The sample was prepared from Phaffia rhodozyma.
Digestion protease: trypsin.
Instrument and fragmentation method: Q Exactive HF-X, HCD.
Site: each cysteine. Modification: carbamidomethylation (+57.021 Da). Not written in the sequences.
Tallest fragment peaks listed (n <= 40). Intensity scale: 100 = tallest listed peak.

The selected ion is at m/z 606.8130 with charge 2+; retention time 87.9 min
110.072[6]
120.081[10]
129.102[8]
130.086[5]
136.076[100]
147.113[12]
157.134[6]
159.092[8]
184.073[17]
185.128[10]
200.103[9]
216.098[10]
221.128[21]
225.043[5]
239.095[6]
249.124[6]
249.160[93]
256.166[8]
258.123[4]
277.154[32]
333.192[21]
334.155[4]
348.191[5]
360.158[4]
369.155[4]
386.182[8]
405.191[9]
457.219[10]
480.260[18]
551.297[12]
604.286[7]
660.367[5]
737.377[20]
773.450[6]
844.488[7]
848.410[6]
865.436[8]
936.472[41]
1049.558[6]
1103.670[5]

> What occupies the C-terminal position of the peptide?
K, that is, lysine.

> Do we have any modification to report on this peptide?
No, none.

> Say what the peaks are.
147.113,y1
333.192,y2
480.260,y3
551.297,y4
737.377,y5
865.436,y6
936.472,y7
1049.558,y8
277.154,b2
348.191,b3
129.102,y1-H2O
130.086,y1-NH3
848.410,y6-NH3
249.160,a2
157.134,internal-LA-CO
185.128,internal-LA
200.103,internal-AQ
258.123,internal-WA
334.155,internal-FW
386.182,internal-AQW
405.191,internal-WAF
457.219,internal-AQWA
120.081,imm(F)
136.076,imm(Y)
159.092,imm(W)

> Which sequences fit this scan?
YLAQWAFWK
Confidence: confident, 99%